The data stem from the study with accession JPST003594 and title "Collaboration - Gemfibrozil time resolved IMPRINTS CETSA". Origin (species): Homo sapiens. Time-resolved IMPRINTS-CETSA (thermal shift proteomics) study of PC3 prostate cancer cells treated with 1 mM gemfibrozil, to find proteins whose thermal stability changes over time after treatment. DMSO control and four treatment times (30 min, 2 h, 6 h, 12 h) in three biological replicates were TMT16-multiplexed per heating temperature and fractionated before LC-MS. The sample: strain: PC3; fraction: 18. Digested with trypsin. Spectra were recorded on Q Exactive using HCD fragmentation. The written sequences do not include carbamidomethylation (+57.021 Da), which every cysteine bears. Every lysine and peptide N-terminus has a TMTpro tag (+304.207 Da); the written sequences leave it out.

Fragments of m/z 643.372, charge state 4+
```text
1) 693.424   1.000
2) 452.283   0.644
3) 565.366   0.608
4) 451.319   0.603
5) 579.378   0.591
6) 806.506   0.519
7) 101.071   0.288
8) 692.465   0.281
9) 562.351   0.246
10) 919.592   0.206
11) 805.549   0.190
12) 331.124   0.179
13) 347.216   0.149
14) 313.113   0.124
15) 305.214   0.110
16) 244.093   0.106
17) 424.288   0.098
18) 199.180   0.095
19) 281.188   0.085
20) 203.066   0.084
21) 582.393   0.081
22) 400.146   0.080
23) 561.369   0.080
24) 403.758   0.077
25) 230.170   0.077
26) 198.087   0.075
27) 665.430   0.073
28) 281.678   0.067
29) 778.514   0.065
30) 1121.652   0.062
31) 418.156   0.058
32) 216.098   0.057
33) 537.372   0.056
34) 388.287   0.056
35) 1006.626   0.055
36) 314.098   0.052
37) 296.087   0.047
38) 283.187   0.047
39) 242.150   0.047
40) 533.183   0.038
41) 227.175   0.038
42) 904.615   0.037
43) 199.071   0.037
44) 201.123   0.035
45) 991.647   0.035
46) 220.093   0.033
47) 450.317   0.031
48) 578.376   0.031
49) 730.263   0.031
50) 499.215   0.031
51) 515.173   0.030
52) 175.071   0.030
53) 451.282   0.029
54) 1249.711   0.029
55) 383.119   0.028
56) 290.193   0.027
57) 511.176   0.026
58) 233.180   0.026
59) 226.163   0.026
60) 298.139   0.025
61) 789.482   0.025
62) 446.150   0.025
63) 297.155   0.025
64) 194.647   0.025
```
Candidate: FIQLLSDQSDQSVLIQK - very high
Modifications: only the fixed ones
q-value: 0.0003
Taxon: Homo sapiens
Precursor neutral mass: 2569.459 Da
Peak labels: 451.319 is y1; 226.163 is y1++; 579.378 is y2; 290.193 is y2++; 692.465 is y3; 805.549 is y4; 904.615 is y5; 991.647 is y6; 452.283 is b1; 565.366 is b2; 693.424 is b3; 806.506 is b4; 919.592 is b5; 1006.626 is b6; 1121.652 is b7; 1249.711 is b8; 561.369 is y2-H2O; 562.351 is y2-NH3; 281.678 is y2-NH3++; 789.482 is b4-NH3; 424.288 is a1; 537.372 is a2; 665.430 is a3; 778.514 is a4; 175.071 is int(SD-CO); 198.087 is int(QS-H2O); 199.180 is int(LL-CO); 201.123 is int(LS); 203.066 is int(SD); 216.098 is int(QS); 227.175 is int(LL); 242.150 is int(IQ); 244.093 is int(DQ); 313.113 is int(SDQ-H2O); 331.124 is int(SDQ); 418.156 is int(SDQS); 446.150 is int(DQSD); 101.071 is immonium Q; 305.214 is tag ion